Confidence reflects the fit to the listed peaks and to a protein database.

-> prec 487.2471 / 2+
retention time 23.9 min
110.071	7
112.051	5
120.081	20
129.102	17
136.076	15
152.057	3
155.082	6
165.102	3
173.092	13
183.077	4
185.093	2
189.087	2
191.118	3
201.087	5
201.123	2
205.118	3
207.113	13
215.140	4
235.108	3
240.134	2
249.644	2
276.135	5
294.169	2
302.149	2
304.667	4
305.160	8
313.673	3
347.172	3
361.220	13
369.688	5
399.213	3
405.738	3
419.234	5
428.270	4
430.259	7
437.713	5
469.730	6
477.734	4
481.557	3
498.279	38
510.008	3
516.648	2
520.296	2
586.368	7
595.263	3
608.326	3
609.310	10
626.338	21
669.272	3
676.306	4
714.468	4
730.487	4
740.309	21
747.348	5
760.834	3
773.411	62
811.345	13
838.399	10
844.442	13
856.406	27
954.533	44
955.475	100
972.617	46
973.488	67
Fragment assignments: 205.118: y2 +SV; 361.220: y3 +R; 498.279: y4 +H; 249.644: y4^2; 626.338: y5 +Q; 313.673: y5^2; 773.411: y6 +F; 844.442: y7 +A; 201.087: b2 +EA; 856.406: b7; 608.326: y5-H2O; 609.310: y5-NH3; 304.667: y5-H2O^2; 305.160: y5-NH3^2; 183.077: b2-H2O; 595.263: b5-H2O; 838.399: b7-H2O; 173.092: a2; 973.488: precursor; 347.172: int AFQ; 110.071: immonium H; 120.081: immonium F
Candidates, best first:
- EAFQHRSV [99%]
Elemental formula: C42H64N14O13 | Monoisotopic mass: 972.4777 Da | Bonds covered: 7 of 7 | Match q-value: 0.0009 | Protein: Signal transducer and activator of transcription 6 (STAT6, P42226) | Position in protein: 490-497 | Protein's organism: Homo sapiens | Neutral mass: 972.480 Da

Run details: Taxonomy: Homo sapiens. Which protease was used? None; the peptides were measured undigested. Mass spectrometer: Orbitrap Ascend.